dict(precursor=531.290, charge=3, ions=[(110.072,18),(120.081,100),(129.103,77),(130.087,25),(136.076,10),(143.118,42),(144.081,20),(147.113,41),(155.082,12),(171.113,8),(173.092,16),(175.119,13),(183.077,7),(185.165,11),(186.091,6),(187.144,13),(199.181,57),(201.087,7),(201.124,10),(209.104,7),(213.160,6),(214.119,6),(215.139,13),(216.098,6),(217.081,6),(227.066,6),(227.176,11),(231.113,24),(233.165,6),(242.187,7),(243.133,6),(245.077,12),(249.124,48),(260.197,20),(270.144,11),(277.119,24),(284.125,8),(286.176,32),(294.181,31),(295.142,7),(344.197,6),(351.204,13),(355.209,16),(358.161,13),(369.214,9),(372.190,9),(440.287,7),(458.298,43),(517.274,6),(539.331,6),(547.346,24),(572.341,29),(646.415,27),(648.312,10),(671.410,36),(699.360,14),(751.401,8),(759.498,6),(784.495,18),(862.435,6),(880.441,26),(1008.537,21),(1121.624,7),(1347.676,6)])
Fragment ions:
imm. F 120.081
y(1)-H2O 129.103
y(1)-NH3 130.087
y(1) 147.113
a(2) 199.181
b(2) 227.176
y(2) 294.181
internal IED 358.161
y(6) 751.401
y(7)-H2O 862.435
y(7) 880.441
y(8) 1008.537
y(9) 1121.624
y(11)-H2O 1347.676
Matches:
- IIEDLKEENTLFK (0.99)
PTMs: none; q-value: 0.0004

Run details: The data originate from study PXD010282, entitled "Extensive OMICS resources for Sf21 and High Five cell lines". Species listed for the study: Spodoptera frugiperda and Trichoplusia ni. Recorded for this sample: strain: Sf21; material: cells; extract: tryptic peptides, high pH reversed-phase prefractionated; method: MaxQuant Andromeda peak list, HCD FTMS. The digesting enzyme was trypsin. The software merged each recognised isotope cluster into one peak at charge 1.